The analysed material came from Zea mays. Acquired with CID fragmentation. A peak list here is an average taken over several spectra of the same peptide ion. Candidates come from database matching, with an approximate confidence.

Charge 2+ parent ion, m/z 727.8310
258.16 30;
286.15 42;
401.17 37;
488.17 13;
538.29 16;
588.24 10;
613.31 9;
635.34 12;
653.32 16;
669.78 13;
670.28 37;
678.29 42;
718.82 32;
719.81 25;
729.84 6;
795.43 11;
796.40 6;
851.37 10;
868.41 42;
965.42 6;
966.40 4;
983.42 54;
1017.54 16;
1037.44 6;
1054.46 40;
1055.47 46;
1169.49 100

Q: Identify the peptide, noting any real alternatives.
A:
#1 VWDADNTDYSLR (prob. 0.99)

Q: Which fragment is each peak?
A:
ion	m/z
a2	258.16
b2	286.15
b3	401.17
internal-WDAD	488.17
y4	538.29
y5	653.32
y11-NH3++	669.78
y11++	678.29
prec-H2O++	718.82
y7-NH3	851.37
y7	868.41
y8-H2O	965.42
y8-NH3	966.40
y8	983.42
y9-NH3	1037.44
y9	1054.46
y9 iso1	1055.47
y10	1169.49

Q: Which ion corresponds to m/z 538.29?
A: At m/z 538.29 the ion is y4, which denotes the last 4 residues (YSLR), charge 1+.